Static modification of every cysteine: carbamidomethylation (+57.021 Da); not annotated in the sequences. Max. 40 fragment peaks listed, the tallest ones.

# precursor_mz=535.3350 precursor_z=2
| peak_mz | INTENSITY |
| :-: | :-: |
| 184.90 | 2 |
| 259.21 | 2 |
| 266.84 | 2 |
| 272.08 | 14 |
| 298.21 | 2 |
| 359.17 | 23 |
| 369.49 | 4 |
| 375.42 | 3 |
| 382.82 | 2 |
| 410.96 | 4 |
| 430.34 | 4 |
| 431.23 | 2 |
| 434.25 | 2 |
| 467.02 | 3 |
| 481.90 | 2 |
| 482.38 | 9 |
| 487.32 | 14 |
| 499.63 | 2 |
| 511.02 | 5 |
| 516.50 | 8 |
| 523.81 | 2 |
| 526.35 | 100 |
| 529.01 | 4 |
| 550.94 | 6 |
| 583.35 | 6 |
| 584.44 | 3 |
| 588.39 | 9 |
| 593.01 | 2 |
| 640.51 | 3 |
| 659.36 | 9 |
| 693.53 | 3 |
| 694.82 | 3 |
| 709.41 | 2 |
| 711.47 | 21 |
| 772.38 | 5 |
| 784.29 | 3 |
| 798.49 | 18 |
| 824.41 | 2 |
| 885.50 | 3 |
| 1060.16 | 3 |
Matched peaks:
- y2, 272.08
- y3, 359.17
- y4, 430.34
- y5, 487.32
- y6, 588.39
- y7, 659.36
- y8, 772.38
- y9, 885.50
- b3, 298.21
- b5, 482.38
- b6, 583.35
- b7, 640.51
- b8, 711.47
- b9, 798.49
- b8-H2O, 693.53
- precursor-H2O 2+, 526.35
Candidate: AIIIATGASPR
How sure: 0.99
Mass error: +24.6 ppm; Explained intensity: 77%; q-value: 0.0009; Protein: Thioredoxin reductase (trxB, A0A975BGA6); Protein positions: 107-117; Species: Desulfonema magnum

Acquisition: Species of origin: Desulfonema magnum str. Montpellier. Experimental condition: material: cells; medium: 4-hydroxybenzoate; extract: whole-cell lysate, in-solution tryptic digest (shotgun). Cleavage enzyme: trypsin. Source instrument: Bruker Daltonics amaZon series. Fragments were measured at unit resolution, so match them within 0.5 m/z.